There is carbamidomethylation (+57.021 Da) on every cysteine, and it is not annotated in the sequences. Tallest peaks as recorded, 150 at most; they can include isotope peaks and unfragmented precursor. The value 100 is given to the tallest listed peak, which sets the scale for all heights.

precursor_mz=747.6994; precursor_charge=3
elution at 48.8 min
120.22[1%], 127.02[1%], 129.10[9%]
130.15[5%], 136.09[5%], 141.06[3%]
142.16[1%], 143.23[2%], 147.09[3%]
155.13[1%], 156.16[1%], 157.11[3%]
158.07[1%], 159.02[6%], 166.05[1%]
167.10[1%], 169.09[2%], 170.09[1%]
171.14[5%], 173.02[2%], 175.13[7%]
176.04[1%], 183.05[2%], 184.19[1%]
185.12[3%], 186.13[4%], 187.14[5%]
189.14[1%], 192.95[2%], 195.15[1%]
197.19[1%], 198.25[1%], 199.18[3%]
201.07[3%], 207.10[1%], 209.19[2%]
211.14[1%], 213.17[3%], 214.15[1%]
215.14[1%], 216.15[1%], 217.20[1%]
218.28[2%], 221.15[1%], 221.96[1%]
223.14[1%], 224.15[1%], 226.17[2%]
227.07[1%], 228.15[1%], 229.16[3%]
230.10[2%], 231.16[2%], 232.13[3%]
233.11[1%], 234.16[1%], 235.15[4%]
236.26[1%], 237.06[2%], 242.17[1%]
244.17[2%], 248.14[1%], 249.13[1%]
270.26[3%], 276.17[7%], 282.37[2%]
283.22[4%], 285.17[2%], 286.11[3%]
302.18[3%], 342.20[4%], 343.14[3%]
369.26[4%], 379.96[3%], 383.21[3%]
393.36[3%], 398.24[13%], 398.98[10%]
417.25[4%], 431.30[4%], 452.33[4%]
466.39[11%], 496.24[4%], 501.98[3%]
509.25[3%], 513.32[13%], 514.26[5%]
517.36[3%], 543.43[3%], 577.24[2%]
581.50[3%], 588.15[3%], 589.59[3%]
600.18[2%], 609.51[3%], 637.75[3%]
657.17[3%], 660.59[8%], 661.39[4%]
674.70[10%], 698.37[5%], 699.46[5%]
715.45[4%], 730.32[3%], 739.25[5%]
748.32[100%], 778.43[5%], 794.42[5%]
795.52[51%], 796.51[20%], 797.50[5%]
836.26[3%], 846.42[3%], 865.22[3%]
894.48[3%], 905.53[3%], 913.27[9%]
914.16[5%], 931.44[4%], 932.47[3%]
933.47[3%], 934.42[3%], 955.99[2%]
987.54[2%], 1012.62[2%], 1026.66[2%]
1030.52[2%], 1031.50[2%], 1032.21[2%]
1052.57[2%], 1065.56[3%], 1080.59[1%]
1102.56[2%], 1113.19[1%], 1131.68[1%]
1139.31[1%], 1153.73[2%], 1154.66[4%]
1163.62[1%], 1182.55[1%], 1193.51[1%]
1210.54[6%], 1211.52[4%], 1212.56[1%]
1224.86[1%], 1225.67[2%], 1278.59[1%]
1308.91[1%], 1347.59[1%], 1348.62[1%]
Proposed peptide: ADDDPPHWFEHVPGKPQIR
Assignment confidence: 99%
Modified residues: none; Calculated mass: 2240.0763 Da; Bonds covered: 10 of 18; From protein: SEC-C motif domain protein (MSMEI_1247, I7FFT2); Position in protein: 654-672; Residues the ladder does not order: A1-D2, P5-W8, F9-E10, G14-K15, P16-I18
Fragment matches: 157.11 is y1-H2O, 159.02 is immonium W, 169.09 is b2-H2O, 175.13 is y1, 187.14 is b2, 270.26 is y2-H2O, 302.18 is b3, 398.24 is y3-H2O or y7 2+, 417.25 is b4, 513.32 is y4, 674.70 is b11 2+, 698.37 is y6, 730.32 is b7-H2O, 778.43 is y7-NH3, 795.52 is y7, 796.51 is y7 isotope, 913.27 is y15 2+ or b16 2+, 934.42 is b8, 1210.54 is b10, 1211.52 is b10 isotope, 1347.59 is b11, 1348.62 is b11 isotope

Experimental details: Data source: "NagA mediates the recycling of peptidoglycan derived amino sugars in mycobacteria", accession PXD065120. organism=Mycolicibacterium smegmatis. The sample: material: whole cells; medium: Middlebrook 7H9; time: mid-exponential phase (OD600 0.8); genotype: nagA deletion mutant. Protease used: trypsin. Acquisition was done on Orbitrap Fusion. Low-resolution MS/MS; allow 0.5 m/z on fragment masses.